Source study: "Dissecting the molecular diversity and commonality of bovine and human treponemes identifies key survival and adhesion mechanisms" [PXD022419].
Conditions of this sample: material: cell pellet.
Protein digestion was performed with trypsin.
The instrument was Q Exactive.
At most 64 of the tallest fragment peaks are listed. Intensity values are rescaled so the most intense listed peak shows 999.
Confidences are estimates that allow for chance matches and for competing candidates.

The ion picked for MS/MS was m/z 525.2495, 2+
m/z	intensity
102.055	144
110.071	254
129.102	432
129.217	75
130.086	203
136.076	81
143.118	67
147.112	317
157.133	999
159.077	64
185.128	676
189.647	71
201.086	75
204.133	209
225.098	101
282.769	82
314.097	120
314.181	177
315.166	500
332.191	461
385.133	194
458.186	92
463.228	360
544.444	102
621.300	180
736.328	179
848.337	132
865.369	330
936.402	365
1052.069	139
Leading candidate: LAEDSAMQGK (high)
Chemical formula: C42H72N12O17S
Theoretical neutral mass: 1048.4859 Da
Bond coverage: 8 of 9
Neutral mass: 1048.484 Da
Fragment ions: 157.13 [a2], 185.13 [b2], 315.17 [y3-NH3], 332.19 [y3], 129.10 [y1-H2O], 936.40 [y9], 463.23 [y4], 865.37 [y8], 147.11 [y1], 204.13 [y2], 130.09 [y1-NH3], 621.30 [y6], 736.33 [y7], 314.18 [y3-H2O], 102.06 [imm E], 848.34 [y8-NH3], 201.09 [AE internal], 159.08 [SA internal]